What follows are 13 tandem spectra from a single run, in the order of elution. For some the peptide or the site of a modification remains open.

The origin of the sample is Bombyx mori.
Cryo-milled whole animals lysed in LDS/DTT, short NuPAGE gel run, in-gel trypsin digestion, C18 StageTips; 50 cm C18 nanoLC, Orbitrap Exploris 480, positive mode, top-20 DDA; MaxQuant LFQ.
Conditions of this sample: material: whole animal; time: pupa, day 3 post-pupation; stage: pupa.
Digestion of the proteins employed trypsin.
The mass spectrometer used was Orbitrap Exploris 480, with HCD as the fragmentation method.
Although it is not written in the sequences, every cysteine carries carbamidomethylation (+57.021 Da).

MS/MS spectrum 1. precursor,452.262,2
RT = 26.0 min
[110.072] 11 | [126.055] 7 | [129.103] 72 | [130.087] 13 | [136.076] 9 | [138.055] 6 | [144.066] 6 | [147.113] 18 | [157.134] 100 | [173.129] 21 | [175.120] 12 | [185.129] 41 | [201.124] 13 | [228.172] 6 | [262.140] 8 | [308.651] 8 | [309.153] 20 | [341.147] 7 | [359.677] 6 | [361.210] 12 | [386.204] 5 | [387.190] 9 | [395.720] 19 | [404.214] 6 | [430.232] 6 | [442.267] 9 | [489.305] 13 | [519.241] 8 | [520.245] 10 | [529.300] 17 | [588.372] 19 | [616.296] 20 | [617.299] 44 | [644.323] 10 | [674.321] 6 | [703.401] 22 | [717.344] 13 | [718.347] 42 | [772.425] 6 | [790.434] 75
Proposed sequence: ISDVKVDK
How sure: 99%
Assigned peaks: y1-H2O = 129.10, y1-NH3 = 130.09, y1 = 147.11, a2 = 173.13, b2 = 201.12, y2 = 262.14, y3 = 361.21, y7++ = 395.72, SDVK internal = 430.23, DVKV internal = 442.27, y4 = 489.31, y5 = 588.37, y6 = 703.40, y7-H2O = 772.43, y7 = 790.43
Likely interfering peptide: AITPDQEK, 2+, precursor 451.24. Ions: b2 = 185.13, y3 = 404.21, y4 = 519.24, y5 = 616.30, y6 = 717.34

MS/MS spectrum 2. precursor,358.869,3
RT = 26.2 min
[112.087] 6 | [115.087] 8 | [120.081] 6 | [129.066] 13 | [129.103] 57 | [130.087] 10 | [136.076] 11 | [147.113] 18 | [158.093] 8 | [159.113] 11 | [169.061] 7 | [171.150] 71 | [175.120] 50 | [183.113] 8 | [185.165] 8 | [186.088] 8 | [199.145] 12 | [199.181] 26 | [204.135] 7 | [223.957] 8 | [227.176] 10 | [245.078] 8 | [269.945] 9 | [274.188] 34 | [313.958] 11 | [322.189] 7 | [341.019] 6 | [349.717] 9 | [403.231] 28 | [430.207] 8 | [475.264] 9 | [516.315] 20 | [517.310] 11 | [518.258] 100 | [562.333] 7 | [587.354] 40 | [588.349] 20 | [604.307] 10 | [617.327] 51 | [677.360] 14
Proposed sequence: GQVLDTASKR
How sure: 90%
Assigned peaks: imm. R-NH3 = 112.09, a2 = 158.09, b2-NH3 = 169.06, y1 = 175.12, b2 = 186.09, y5 = 562.33, y6 = 677.36

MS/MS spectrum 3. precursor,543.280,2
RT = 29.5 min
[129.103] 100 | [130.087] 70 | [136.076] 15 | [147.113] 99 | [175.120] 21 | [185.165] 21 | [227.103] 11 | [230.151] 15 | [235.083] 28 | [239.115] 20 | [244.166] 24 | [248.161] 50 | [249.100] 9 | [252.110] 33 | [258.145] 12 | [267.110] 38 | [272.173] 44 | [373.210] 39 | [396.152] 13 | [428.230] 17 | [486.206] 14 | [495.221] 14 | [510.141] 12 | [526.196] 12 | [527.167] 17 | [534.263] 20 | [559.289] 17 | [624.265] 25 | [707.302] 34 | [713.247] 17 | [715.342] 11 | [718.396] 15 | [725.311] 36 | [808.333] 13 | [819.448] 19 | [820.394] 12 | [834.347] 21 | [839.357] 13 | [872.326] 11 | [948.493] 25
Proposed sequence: HEEVETITK
How sure: 99%
Assigned peaks: y1-H2O = 129.10, y1-NH3 = 130.09, y1 = 147.11, y2-H2O = 230.15, a2 = 239.12, y2 = 248.16, b2-H2O = 249.10, b2 = 267.11, b3 = 396.15, b4 = 495.22, b5 = 624.27, b6-H2O = 707.30, b6 = 725.31, y7 = 819.45, y8 = 948.49

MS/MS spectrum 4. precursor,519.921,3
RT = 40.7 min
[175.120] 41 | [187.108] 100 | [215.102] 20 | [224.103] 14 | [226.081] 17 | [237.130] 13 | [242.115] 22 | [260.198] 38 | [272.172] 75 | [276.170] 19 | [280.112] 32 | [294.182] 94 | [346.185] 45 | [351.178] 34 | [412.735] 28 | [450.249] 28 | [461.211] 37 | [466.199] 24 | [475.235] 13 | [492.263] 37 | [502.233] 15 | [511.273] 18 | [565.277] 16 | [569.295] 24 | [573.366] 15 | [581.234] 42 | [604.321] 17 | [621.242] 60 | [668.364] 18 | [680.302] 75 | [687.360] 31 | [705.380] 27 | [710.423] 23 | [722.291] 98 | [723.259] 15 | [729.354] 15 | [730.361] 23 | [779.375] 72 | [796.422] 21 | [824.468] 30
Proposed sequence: NVHVATTITCDNGR
How sure: 99%
Assigned peaks: y1 = 175.12, y3 = 346.19, b3 = 351.18, b4 = 450.25, y4 = 461.21, b6-H2O = 604.32, y5 = 621.24, y6 = 722.29
Likely interfering peptide: DVNHDVVLK, 2+, precursor 519.79. Ions: b2 = 215.10, y2 = 260.20, y5 = 573.37, b5 = 581.23, b6 = 680.30, y6 = 710.42, b7 = 779.38, y7 = 824.47

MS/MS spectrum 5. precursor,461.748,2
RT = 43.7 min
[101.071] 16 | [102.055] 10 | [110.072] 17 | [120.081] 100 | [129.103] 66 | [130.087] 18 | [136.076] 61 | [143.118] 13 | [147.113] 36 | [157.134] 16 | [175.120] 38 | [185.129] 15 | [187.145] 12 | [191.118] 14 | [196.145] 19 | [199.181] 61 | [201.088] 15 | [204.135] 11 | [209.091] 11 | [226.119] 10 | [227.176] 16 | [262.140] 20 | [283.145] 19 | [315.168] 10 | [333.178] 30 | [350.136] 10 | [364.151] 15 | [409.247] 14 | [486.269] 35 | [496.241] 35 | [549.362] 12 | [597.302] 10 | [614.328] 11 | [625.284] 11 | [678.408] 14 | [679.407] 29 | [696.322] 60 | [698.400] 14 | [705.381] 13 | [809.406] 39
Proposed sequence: ILAEYADK
How sure: 99%
Assigned peaks: imm. E = 102.06, y1-H2O = 129.10, y1-NH3 = 130.09, imm. Y = 136.08, y1 = 147.11, LA-CO internal = 157.13, LA internal = 185.13, a2 = 199.18, AE internal = 201.09, b2 = 227.18, y2 = 262.14, y3-H2O = 315.17, y3 = 333.18, YAD internal = 350.14, AEY internal = 364.15, b4-H2O = 409.25, y4 = 496.24, y5 = 625.28, y6 = 696.32, y7 = 809.41

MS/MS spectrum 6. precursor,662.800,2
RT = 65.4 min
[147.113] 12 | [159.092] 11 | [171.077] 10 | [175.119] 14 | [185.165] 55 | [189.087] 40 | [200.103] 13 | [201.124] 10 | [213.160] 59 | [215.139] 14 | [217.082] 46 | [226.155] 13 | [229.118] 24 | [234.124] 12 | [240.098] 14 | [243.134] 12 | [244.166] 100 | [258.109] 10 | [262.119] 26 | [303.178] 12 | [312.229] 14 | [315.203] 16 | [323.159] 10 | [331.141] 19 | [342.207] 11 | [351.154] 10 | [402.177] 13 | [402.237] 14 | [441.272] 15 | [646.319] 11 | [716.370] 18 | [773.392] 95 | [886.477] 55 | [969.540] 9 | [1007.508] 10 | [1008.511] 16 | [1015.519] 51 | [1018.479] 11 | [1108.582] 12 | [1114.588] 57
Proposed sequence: IEMEM[+15.9949]SQVWR
How sure: 30%
Alternative assignments: IEM[+15.9949]EMSQVWR (confidence 10%)
Localization is not certain.
Assigned peaks (first sequence): imm. W = 159.09, y1 = 175.12, a2 = 215.14, b2 = 243.13, y8-CH4SO = 1018.48

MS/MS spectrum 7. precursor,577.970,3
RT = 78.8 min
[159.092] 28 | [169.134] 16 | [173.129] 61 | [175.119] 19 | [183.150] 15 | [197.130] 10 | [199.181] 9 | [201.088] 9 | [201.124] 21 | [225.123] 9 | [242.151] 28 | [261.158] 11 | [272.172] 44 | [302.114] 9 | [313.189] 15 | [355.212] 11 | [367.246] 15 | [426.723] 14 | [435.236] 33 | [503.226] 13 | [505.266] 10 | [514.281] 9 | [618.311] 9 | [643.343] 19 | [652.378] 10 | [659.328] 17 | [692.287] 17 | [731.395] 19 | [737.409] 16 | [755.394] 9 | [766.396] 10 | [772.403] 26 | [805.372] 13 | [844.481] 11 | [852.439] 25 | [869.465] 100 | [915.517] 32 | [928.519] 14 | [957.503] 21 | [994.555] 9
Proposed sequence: SLAEFNLGKEPELER
How sure: 90%
Assigned peaks: a2 = 173.13, y1 = 175.12, b2 = 201.12, y5 = 643.34, y13++ = 766.40, y8 = 957.50
Likely interfering peptide: LQAILEDLNK, 2+, precursor 578.83. Ions: b2 = 242.15, y2 = 261.16, b3 = 313.19, y5 = 618.31, y6 = 731.40, y7 = 844.48, y8 = 915.52

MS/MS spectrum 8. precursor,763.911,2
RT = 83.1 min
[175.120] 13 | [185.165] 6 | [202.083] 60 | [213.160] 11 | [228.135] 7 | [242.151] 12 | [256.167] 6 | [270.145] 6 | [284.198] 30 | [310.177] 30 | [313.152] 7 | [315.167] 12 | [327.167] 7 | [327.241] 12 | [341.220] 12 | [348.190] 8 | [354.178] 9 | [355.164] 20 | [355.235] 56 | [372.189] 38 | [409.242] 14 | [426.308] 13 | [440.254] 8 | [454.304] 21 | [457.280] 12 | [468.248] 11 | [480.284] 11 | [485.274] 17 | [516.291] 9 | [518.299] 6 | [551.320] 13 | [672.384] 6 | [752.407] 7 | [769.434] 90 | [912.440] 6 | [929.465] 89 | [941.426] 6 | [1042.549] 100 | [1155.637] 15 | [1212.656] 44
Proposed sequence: SNLGIICPGVNINR
How sure: 99%
Assigned peaks: y1 = 175.12, b2 = 202.08, NL internal = 228.14, LGI internal = 284.20, b3 = 315.17, b4-H2O = 354.18, b4-NH3 = 355.16, b4 = 372.19, a5 = 457.28, b5-NH3 = 468.25, b5 = 485.27, y4 = 516.29, y6 = 672.38, y7-NH3 = 752.41, y7 = 769.43, y8-NH3 = 912.44, y8 = 929.47, y9 = 1042.55, y10 = 1155.64, y11 = 1212.66

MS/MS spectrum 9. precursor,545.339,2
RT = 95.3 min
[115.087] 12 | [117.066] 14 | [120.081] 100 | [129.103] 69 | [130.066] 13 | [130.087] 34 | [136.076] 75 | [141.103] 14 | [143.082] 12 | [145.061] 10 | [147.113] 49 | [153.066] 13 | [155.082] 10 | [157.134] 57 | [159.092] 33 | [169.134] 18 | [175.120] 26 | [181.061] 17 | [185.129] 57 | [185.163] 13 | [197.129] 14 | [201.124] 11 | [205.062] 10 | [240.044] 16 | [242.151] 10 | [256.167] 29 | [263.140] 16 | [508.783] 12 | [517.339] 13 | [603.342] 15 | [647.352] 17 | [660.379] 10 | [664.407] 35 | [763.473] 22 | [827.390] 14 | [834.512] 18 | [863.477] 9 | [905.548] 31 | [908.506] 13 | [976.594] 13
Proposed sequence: LAAAVFSLAVK
How sure: 99%
Assigned peaks: AA-CO internal = 115.09, imm. F = 120.08, y1-H2O = 129.10, y1-NH3 = 130.09, AA internal = 143.08, y1 = 147.11, a2 = 157.13, b2 = 185.13, SL internal = 201.12, AAV internal = 242.15, b3 = 256.17, y5 = 517.34, b7 = 660.38, y6 = 664.41, y7 = 763.47, y8 = 834.51, y9 = 905.55, y10 = 976.59

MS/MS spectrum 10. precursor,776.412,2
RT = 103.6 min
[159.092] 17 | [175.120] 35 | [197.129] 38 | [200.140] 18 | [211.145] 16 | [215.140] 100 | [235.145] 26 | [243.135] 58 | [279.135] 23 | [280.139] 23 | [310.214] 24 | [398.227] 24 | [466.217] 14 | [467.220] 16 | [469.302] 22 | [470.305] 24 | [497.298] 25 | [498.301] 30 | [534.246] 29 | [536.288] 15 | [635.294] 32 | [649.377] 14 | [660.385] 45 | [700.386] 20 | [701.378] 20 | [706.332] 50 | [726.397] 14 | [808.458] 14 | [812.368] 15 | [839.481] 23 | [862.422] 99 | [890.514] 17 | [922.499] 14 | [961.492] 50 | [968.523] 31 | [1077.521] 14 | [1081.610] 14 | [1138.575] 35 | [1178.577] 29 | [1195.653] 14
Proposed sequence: LDQNLELQLFYR
How sure: 90%
Assigned peaks: y1 = 175.12, y5 = 726.40, y6 = 839.48, y7 = 968.52, y8 = 1081.61, y9 = 1195.65

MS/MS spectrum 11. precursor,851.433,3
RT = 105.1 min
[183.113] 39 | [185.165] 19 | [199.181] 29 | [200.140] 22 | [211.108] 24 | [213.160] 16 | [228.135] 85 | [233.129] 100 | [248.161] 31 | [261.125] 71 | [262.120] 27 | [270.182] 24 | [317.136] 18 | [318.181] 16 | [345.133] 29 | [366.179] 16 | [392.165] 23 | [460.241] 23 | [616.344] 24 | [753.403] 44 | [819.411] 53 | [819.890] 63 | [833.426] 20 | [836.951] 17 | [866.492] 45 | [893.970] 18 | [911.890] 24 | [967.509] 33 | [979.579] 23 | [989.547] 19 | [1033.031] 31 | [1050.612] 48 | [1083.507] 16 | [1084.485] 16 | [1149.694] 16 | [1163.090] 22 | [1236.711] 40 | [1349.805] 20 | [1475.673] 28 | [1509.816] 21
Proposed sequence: INPYMFNYCLSVAILHRPDTK
How sure: 99%
Assigned peaks: a2 = 200.14, b2-NH3 = 211.11, b2 = 228.14, PY-CO internal = 233.13, y2 = 248.16, PY internal = 261.13, FN internal = 262.12, PYM internal = 392.17, y4 = 460.24, y5 = 616.34, y6 = 753.40, y14++ = 836.95, y7 = 866.49, y15++ = 893.97, y16++ = 967.51, y8 = 979.58, y17++ = 1033.03, y9 = 1050.61, y10 = 1149.69, y19++ = 1163.09, y11 = 1236.71, y12 = 1349.81, y13 = 1509.82

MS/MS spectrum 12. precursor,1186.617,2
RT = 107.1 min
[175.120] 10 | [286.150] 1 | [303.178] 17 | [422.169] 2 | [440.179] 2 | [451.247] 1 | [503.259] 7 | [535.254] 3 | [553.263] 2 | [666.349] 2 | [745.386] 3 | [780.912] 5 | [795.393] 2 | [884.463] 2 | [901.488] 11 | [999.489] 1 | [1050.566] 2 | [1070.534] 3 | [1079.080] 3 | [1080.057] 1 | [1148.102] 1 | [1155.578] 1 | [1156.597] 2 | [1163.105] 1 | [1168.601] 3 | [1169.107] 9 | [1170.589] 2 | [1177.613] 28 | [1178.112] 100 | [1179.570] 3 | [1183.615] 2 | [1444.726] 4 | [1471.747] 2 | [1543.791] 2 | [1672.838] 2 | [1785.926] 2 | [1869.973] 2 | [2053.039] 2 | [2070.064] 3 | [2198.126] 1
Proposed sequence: QSGPSLLEVNFLADRLEAEQR
How sure: 90%
Assigned peaks: y1 = 175.12, y2-NH3 = 286.15, y2 = 303.18, b5-NH3 = 440.18, y4 = 503.26, b6-NH3 = 553.26, b7-NH3 = 666.35, y6 = 745.39, y13++ = 780.91, b8-NH3 = 795.39, y7-NH3 = 884.46, y7 = 901.49, y8-NH3 = 999.49, y18++ = 1050.57, y9-NH3 = 1070.53, y19++ = 1079.08, b11-NH3 = 1155.58, precursor-H2O++ = 1177.61, precursor-NH3++ = 1178.11, y10-NH3 = 1183.62, y12-NH3 = 1444.73, b14 = 1471.75, y13-NH3 = 1543.79, y14-NH3 = 1672.84, y15-NH3 = 1785.93, b17 = 1869.97, b19-NH3 = 2053.04, b19 = 2070.06, b20 = 2198.13

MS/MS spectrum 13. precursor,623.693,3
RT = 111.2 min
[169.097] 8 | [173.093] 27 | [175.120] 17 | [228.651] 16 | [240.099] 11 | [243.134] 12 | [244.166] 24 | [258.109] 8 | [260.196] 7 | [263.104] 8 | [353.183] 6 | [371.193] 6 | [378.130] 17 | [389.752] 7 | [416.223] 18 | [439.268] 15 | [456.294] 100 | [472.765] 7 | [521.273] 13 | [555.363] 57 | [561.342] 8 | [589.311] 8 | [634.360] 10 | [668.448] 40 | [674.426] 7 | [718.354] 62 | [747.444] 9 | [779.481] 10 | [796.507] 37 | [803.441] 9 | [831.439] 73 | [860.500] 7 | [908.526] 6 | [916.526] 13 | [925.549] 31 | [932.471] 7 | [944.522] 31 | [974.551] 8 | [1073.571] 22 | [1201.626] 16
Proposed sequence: TRYPAELLEQLVPAIR
How sure: 99%
Assigned peaks: PA internal = 169.10, y1 = 175.12, y4++ = 228.65, EQ-H2O internal = 240.10, EL internal = 243.13, EQ internal = 258.11, LEQ-H2O internal = 353.18, LEQ internal = 371.19, b7++ = 416.22, y4-NH3 = 439.27, y4 = 456.29, b8++ = 472.77, y5 = 555.36, b5 = 589.31, y6 = 668.45, b6 = 718.35, y7-NH3 = 779.48, y7 = 796.51, a7 = 803.44, b7 = 831.44, y8-NH3 = 908.53, a8 = 916.53, y8 = 925.55, b8 = 944.52, b9 = 1073.57, b10 = 1201.63
Likely interfering peptide: TAVNWLAFVPK, 2+, precursor 623.35. Ions: b2 = 173.09, y2 = 244.17, y5 = 561.34, y6 = 674.43, y7 = 860.50, y8 = 974.55